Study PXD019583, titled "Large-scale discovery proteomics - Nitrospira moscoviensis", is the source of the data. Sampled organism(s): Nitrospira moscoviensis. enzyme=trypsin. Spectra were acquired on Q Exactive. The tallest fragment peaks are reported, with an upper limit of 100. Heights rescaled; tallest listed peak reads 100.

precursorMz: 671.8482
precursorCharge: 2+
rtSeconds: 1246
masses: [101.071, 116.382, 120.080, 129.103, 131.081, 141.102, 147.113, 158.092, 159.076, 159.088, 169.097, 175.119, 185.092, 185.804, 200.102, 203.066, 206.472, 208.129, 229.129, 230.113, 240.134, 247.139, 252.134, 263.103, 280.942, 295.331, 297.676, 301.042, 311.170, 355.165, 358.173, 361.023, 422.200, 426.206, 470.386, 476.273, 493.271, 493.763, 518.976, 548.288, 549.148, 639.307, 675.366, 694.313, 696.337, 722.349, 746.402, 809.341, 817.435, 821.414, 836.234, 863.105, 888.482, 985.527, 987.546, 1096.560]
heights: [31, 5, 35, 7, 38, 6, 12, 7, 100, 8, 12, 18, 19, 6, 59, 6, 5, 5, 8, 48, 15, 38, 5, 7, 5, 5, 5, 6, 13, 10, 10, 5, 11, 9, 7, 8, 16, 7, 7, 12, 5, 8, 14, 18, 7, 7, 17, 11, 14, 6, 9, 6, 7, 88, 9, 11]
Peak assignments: 147.113: y1 +K, 476.273: y4 +ETV, 675.366: y6 +AQ, 746.402: y7 +A, 817.435: y8 +A, 888.482: y9 +A, 985.527: y10 +P, 493.271: y10^2, 159.076: b2 +SA, 230.113: b3 +A, 358.173: b4 +Q, 129.103: y1-H2O, 1096.560: y11-NH3, 548.288: y11-H2O^2, 722.349: b9-NH3, 131.081: a2, 141.102: internal PA-CO, 169.097: internal PA, 200.102: internal AQ, 240.134: internal PAA, 311.170: internal PAAA, 101.071: immonium Q
Likeliest peptide: SAAQPAAAAQETVK
Conf.: confident
Lower-ranked matches: none close
Modified residues: none
Elemental formula: C56H95N17O21
Mass error: -5.2 ppm
Matched intensity: 62%
From protein: Large ribosomal subunit protein bL19 (rplS, A0A0K2GG95)
Position in protein: 120-133
Protein's organism: Nitrospira moscoviensis